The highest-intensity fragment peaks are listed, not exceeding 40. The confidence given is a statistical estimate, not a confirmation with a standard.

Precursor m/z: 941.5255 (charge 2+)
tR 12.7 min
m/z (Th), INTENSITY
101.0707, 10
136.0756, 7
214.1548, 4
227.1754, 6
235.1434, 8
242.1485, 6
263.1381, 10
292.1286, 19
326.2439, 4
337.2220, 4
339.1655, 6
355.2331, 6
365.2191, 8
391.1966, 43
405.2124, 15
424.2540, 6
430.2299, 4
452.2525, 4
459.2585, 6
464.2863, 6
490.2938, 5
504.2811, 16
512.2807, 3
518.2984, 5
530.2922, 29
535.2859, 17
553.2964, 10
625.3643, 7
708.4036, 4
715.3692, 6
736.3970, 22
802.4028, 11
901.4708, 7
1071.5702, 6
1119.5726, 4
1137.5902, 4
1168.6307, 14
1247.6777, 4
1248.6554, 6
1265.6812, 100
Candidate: VYQLLPPGIVSGQPGTQK
Probability: 99%
Modified residues: none
Formula: C86H140N22O25
Calculated mass: 1881.0360 Da
Intensity explained: 77%
Backbone bonds with an ion: 10 of 17
Observed mass: 1881.036 Da
Residues whose order the peaks leave open: V1-Y2, G8-I9, G12-Q13, P14-K18
Peak identities: y5 530.2922, y7 715.3692, y8 802.4028, y9 901.4708, y11 1071.5702, y12 1168.6307, y13 1265.6812, b2 263.1381, b3 391.1966, b4 504.2811, y5-H2O 512.2807, y13-H2O 1247.6777, y13-NH3 1248.6554, a2 235.1434, int. QL-CO 214.1548, int. LL 227.1754, int. QL 242.1485, int. YQ 292.1286, int. QLL 355.2331, int. LPPG 365.2191, int. YQL 405.2124, int. PPGIV 464.2863, int. YQLL 518.2984, imm Q 101.0707, imm Y 136.0756

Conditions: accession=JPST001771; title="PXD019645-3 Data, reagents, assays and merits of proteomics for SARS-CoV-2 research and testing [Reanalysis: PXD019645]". Recorded for this sample: material: cells. Digestion was done with trypsin. What were the spectra measured on? Orbitrap Fusion Lumos.